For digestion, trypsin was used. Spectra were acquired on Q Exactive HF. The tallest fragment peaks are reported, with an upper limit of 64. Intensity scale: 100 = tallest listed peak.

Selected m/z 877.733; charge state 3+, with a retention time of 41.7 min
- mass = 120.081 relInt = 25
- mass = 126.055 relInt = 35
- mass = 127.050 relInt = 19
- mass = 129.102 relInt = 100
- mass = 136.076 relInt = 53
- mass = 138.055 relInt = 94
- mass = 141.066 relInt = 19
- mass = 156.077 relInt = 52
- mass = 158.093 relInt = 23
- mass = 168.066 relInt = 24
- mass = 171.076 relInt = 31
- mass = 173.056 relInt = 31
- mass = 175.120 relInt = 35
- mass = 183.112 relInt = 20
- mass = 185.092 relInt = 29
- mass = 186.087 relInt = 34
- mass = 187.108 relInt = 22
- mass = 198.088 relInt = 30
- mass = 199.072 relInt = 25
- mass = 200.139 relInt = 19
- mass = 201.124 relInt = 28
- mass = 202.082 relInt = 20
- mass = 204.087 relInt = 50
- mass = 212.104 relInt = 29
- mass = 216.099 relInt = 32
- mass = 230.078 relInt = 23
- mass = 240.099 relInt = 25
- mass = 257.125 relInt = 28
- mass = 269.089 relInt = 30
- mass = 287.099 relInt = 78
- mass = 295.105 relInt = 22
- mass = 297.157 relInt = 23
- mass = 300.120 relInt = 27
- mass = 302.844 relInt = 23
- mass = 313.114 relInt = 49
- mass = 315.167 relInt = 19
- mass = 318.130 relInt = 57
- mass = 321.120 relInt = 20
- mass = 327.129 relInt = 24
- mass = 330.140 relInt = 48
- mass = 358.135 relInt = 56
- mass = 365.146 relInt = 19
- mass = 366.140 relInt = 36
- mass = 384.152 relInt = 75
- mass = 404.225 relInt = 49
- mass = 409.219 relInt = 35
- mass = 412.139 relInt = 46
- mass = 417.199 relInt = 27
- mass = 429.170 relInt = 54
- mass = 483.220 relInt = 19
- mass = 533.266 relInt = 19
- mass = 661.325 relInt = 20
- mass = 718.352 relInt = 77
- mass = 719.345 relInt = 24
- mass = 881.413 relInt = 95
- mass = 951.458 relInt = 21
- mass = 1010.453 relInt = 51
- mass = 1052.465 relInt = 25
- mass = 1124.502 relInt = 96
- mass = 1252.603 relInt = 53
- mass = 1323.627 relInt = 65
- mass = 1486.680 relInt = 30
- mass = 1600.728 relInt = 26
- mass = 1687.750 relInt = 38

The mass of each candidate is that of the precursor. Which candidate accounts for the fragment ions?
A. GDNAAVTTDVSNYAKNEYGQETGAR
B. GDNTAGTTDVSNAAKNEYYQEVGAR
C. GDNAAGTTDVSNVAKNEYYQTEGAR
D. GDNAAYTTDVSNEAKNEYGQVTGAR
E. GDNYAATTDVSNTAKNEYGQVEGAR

A = GDNAAVTTDVSNYAKNEYGQETGAR. Matches (b and y ions) = 18 for A, 3 for B, 7 for C, 6 for D and 4 for E.

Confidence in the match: near certain
Assigned peaks:
1124.50 → y10
881.41 → y8
287.10 → b3
718.35 → y7
1323.63 → y12
318.13 → internal-TTD
358.14 → b4
429.17 → b5
1252.60 → y11
136.08 → Imm-Y
1010.45 → y9
404.23 → y4
330.14 → a4
412.14 → b5-NH3
1687.75 → y15
175.12 → y1
186.09 → internal-NA
173.06 → b2
1486.68 → y13
269.09 → b3-H2O
201.12 → internal-VT
257.13 → internal-NAA
417.20 → internal-VTTD
300.12 → internal-TTD-H2O
1600.73 → y14
1052.47 → y19 2+
158.09 → y1-NH3
230.08 → internal-DN
187.11 → internal-VS
661.33 → y6
202.08 → internal-SN
183.11 → internal-VT-H2O
200.14 → internal-AK
365.15 → internal-SNY
533.27 → y5